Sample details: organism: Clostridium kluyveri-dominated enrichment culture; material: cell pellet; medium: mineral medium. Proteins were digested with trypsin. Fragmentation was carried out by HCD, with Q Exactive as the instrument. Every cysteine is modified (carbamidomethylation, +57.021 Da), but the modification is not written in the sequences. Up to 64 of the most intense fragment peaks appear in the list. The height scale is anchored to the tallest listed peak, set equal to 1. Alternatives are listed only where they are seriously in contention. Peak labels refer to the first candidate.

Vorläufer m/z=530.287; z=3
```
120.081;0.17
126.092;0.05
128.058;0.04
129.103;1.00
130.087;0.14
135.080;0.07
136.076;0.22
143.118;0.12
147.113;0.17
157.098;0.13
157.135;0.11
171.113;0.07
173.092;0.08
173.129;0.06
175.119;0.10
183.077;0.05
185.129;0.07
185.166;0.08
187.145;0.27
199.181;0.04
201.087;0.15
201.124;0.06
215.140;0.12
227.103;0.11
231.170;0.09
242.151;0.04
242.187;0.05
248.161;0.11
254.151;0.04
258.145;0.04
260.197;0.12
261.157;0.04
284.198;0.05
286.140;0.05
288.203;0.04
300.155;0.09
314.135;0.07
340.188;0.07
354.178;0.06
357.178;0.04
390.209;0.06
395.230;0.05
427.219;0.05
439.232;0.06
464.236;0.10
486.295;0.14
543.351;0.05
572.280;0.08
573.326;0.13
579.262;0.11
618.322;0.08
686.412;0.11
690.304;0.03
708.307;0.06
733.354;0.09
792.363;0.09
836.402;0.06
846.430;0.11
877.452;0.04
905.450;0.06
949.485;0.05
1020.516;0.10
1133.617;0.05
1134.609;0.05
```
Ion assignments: 147.113 -> y1; 248.161 -> y2; 464.236 -> y4; 579.262 -> y5; 708.307 -> y6; 836.402 -> y7; 949.485 -> y8; 1020.516 -> y9; 1133.617 -> y10; 157.098 -> b2; 286.140 -> b3; 357.178 -> b4; 130.087 -> y1-NH3; 129.103 -> a2; 258.145 -> a3; 284.198 -> internal AVL; 300.155 -> internal VEA
ID: GVEAVLAIKEN(deam)SETK
Probability correct: 0.99
Molecular formula: C68H117N17O26; Calculated mass: 1587.8356 Da; Explained intensity: 38%; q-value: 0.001; Neutral mass: 1587.839 Da; Order taken from the database: G1-V2, S12-E13